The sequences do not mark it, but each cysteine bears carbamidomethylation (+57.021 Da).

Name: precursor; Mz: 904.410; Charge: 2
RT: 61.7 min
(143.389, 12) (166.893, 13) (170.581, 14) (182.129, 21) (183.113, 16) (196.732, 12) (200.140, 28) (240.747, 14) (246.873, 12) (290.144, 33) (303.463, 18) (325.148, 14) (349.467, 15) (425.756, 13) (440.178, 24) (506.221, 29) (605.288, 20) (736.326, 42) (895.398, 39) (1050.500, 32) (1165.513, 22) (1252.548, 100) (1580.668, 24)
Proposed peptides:
#1 QVNDVSDSQVMVTDDR [firm, 99%]
Modifications: none | Elemental formula: C71H118N22O31S | Calculated mass: 1806.8054 Da | Backbone bonds with an ion: 8 of 15 | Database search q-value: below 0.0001 | Protein's organism: Bacillus atrophaeus | Measured neutral mass: 1806.805 Da
Labelled peaks: 200.140 (a2), 290.144 (y2), 325.148 (b3-NH3), 440.178 (b4-NH3), 506.221 (y4), 605.288 (y5), 736.326 (y6), 895.398 (precursor-H2O 2+), 1050.500 (y9), 1165.513 (y10), 1252.548 (y11), 1580.668 (y14)

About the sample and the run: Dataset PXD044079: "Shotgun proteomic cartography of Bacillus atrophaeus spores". The specimen is from Bacillus atrophaeus ATCC 9372. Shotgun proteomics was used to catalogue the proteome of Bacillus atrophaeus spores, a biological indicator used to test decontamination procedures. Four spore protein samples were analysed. Sample details: strain: ATCC 9372; material: spores; extract: SDS-PAGE single band, trypsin digest. The protease used was trypsin. Acquisition instrument: Q Exactive HF.